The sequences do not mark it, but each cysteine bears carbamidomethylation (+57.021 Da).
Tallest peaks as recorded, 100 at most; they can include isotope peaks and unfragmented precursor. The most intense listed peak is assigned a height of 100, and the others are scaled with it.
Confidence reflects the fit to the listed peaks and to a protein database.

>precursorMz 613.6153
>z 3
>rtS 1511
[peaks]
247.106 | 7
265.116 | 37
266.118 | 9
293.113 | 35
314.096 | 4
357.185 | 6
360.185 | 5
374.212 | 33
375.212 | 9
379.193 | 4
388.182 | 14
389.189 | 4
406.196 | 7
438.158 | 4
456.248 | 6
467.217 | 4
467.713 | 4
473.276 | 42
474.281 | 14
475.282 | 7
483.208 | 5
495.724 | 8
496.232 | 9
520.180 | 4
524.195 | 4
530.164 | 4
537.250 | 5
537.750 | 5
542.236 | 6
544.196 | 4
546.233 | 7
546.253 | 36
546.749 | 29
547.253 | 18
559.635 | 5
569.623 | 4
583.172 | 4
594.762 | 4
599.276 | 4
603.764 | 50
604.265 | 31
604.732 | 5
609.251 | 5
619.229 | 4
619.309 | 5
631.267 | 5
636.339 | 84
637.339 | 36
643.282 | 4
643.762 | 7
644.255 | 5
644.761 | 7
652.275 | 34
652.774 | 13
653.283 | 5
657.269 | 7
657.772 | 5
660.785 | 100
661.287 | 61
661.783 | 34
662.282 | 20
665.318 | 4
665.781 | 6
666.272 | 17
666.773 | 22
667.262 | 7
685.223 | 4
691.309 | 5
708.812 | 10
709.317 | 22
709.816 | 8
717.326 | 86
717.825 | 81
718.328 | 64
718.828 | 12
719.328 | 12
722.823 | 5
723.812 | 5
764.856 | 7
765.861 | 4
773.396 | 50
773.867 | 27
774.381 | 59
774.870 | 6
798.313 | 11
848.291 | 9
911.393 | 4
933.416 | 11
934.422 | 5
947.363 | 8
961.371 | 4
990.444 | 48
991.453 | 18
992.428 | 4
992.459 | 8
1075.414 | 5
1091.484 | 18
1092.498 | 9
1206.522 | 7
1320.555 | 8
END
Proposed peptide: EYILNDTGCHYVGAAR
Match probability: 99%
Other possibilities: n/a
Modified residues: only the fixed ones
Molecular formula: C79H119N23O26S
Precursor mass error: -9.6 ppm
Matched intensity: 77%
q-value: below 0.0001
Neutral mass: 1837.824 Da
Assigned peaks: y12 2+ at 660.785 | y13 2+ at 717.326 | y6 at 636.339 | y13 2+ isotope at 717.825 | y13 2+ 2nd isotope at 718.328 | y12 2+ isotope at 661.287 | y7 at 773.396 | y11 2+ at 603.764 | y9 at 990.444 | y5 at 473.276 | a2 at 265.116 | y6 isotope at 637.339 | y10 2+ at 546.253 | b2 at 293.113 | y12 2+ 2nd isotope at 661.783 | y12-NH3 2+ at 652.275 | y4 at 374.212 | y11 2+ isotope at 604.265 | y10 2+ isotope at 546.749 | y14 2+ at 773.867 | y12 2+ 3rd isotope at 662.282 | y10 at 1091.484 | y9 isotope at 991.453 | y10 2+ 2nd isotope at 547.253 | b3-H2O at 388.182 | y5 isotope at 474.281 | y12-NH3 2+ isotope at 652.774 | y13 2+ 3rd isotope at 718.828 | y8 at 933.416 | y13-NH3 2+ at 708.812 | y4 isotope at 375.212 | a2 isotope at 266.118 | y9 2+ at 495.724 | y9 2nd isotope at 992.459 | y12 at 1320.555 | y11 at 1206.522 | b3 at 406.196 | y5 2nd isotope at 475.282 | y14-H2O 2+ at 764.856 | y4-NH3 at 357.185 | y5-NH3 at 456.248 | y10-H2O 2+ isotope at 537.750 | y8 isotope at 934.422 | y10-H2O 2+ at 537.250 | y6-NH3 at 619.309 | b3-H2O isotope at 389.189 | y11-H2O 2+ at 594.762 | y8 2+ at 467.217

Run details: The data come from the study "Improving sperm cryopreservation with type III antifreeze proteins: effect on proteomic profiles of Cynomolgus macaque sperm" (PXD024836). Recorded for this sample: organism: Macaca fascicularis; material: sperm. Digested with trypsin. Spectra were acquired on timsTOF Pro.